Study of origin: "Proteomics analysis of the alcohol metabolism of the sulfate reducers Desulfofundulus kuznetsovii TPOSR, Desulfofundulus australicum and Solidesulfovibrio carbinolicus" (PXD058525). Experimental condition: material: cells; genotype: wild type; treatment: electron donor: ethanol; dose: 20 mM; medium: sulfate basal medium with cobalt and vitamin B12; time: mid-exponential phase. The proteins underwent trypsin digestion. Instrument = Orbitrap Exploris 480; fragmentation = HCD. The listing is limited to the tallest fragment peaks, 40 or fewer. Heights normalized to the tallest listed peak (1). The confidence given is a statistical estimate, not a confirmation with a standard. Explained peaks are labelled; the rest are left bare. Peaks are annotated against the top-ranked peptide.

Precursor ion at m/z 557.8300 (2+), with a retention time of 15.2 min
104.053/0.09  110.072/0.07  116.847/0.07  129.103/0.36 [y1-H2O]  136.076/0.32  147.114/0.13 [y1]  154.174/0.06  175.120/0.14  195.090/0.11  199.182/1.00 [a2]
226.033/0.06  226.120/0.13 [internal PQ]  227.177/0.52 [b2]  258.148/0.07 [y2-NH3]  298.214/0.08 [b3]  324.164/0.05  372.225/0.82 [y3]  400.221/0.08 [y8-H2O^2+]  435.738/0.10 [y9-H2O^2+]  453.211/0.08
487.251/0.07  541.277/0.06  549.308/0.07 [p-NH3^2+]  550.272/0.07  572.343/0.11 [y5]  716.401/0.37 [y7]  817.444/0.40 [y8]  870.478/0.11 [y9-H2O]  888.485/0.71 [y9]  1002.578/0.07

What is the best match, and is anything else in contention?
* LLATGSSLPQK: near certain

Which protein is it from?
PHP domain-containing protein (C3Y92_02830, A0A4P6HY53, Solidesulfovibrio carbinolicus), residues 281 to 291.